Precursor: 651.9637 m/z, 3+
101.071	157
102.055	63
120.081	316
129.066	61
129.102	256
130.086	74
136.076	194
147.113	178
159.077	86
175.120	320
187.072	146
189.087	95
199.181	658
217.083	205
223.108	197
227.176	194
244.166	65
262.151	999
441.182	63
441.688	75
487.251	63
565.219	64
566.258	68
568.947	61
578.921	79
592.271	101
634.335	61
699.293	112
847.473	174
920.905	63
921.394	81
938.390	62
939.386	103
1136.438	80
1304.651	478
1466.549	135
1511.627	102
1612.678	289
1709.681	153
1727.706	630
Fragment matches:
- y1 +R, 175.120
- y2 +S, 262.151
- y5 +SQD, 592.271
- y12²⁺, 699.293
- y13 +N, 1511.627
- y14 +T, 1612.678
- y15 +D, 1727.706
- y16²⁺ +L, 920.905
- b2 +LL, 227.176
- y10-H2O²⁺, 566.258
- y15-H2O, 1709.681
- a2, 199.181
- DT-CO internal, 189.087
- DT internal, 217.083
- imm(Q), 101.071
Peptide call: LLDTNPEINQSDSQDSR and a sodium ion in place of a proton (+21.982 Da), position not fixed by the fragments (0.90)
Neutral mass: 1952.869 Da

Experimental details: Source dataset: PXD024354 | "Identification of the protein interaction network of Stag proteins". Organism: Homo sapiens. Recorded for this sample: strain: HCT116 RAD21-mAID-mClover OsTIR1; material: chromatin-bound protein immunoprecipitate. Protein cleavage by trypsin. The spectra were recorded on Q Exactive. Fragments with a clear isotope pattern were recalculated as singly charged ions.